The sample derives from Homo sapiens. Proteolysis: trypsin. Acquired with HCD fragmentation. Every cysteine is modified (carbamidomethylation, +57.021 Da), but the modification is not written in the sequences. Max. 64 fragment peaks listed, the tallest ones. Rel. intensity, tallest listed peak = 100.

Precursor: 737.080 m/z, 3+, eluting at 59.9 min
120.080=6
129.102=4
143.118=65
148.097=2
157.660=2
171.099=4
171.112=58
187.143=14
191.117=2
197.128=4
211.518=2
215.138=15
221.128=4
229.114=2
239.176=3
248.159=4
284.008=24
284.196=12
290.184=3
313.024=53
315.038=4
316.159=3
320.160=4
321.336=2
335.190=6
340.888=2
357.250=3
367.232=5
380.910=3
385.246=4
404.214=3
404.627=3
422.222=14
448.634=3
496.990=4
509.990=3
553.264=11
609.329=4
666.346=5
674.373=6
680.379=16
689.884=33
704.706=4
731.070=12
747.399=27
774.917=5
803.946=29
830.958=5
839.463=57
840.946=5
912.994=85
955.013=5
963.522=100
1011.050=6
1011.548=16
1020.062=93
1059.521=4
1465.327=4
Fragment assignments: 248.159 [y2 +TK], 335.190 [y3 +S], 422.222 [y4 +S], 553.264 [y5 +M], 666.346 [y6 +L], 689.884 [y12^2+], 747.399 [y13^2+ +D], 803.946 [y14^2+ +L], 839.463 [y15^2+ +A], 912.994 [y16^2+ +F], 963.522 [y17^2+ +T], 1020.062 [y18^2+ +L], 680.379 [y18^3+], 171.112 [b2 +AV], 284.196 [b3 +L], 385.246 [b4 +T], 129.102 [y1-H2O], 404.214 [y4-H2O], 830.958 [y15-NH3^2+], 955.013 [y17-NH3^2+], 1011.050 [y18-H2O^2+], 1011.548 [y18-NH3^2+], 367.232 [b4-H2O], 143.118 [a2], 357.250 [a4], 731.070 [p-H2O^3+], 187.143 [int LT-CO], 197.128 [int LT-H2O], 215.138 [int LT], 320.160 [int TFA], 120.080 [imm(F)]
First choice: AVLTFALDSVERKLLMSSTK, probability 99%
Formula: C98H169N25O30S | Share of listed intensity explained: 82% | Backbone bonds with an ion: 12 of 19 | Protein: Exosome complex component RRP46 (EXOSC5, Q9NQT4) | Observed mass: 2208.218 Da | Order taken from the database: A1-V2, S9-L14, T19-K20